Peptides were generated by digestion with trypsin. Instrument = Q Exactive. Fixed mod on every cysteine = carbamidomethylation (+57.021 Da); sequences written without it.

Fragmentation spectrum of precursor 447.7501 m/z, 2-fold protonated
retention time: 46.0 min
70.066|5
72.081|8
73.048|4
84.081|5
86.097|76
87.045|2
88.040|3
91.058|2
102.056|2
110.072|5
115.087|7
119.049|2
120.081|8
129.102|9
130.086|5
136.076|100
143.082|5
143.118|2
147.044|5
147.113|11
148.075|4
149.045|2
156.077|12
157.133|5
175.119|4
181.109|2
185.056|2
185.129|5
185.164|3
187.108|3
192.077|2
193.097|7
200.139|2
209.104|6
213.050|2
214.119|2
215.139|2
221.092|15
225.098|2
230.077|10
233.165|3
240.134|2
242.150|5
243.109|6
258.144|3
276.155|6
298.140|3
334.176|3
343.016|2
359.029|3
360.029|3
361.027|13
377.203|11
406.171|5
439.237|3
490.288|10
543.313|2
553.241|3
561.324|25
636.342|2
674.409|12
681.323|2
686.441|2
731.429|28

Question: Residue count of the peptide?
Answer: 8 residues.

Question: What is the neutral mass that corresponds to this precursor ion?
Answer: By the relation M = (m/z − 1.00728) × 2, M is 893.486 Da.

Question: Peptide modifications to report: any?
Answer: None.

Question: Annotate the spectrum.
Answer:
* 84.08 = immonium K-17
* 86.10 = immonium L/I
* 102.06 = immonium E
* 129.10 = y1-18
* 130.09 = y1-17
* 136.08 = immonium Y
* 147.11 = y1
* 157.13 = IA-28 internal
* 185.13 = IA internal
* 193.10 = a2
* 215.14 = LT internal
* 221.09 = b2
* 242.15 = GIA internal
* 258.14 = y2-18
* 276.16 = y2
* 334.18 = b3
* 377.20 = y3
* 439.24 = p-17^2
* 490.29 = y4
* 543.31 = y5-18
* 561.32 = y5
* 674.41 = y6
* 731.43 = y7

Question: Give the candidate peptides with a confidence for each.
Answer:
1. YGIALTEK (99%)

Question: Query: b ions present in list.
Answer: b2 and b3.

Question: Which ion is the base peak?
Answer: The ion observed at m/z 136.076 is immonium Y. It represents the immonium ion of tyrosine.